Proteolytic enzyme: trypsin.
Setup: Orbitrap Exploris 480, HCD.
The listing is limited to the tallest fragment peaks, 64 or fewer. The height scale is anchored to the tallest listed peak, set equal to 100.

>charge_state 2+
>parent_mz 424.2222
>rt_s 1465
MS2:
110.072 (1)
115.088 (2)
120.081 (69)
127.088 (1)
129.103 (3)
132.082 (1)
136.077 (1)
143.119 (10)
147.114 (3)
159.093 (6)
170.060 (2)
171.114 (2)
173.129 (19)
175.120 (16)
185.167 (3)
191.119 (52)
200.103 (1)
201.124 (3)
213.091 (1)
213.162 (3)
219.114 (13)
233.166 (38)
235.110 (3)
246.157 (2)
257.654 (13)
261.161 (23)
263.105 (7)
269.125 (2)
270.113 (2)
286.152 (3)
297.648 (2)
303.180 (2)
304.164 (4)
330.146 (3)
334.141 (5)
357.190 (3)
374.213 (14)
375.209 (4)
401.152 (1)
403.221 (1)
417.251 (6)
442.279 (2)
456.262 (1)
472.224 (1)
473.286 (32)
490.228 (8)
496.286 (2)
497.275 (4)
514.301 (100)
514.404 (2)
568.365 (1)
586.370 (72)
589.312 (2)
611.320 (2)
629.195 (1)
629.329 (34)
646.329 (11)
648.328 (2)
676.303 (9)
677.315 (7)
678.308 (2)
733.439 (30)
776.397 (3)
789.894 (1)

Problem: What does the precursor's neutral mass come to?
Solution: By the relation M = (m/z − 1.00728) × 2, M is 846.430 Da.

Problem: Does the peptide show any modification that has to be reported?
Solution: No.

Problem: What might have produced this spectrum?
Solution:
1) AFDPLER (99%)

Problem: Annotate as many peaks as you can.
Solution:
imm F	120.08
y1	175.12
a2	191.12
b2	219.11
internal FD-CO	235.11
y4++	257.65
internal FD	263.11
y2-H2O	286.15
y2	304.16
b3	334.14
y3	417.25
y4-H2O	496.29
y4-NH3	497.28
y4	514.30
y5-H2O	611.32
y5	629.33
y6	776.40

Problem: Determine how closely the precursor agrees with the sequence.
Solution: We calculate m/z 424.2191, so the error is +7.4 ppm.

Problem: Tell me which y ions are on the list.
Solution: y1, y2, y3, y4, y5 and y6.

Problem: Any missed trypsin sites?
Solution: Zero missed sites.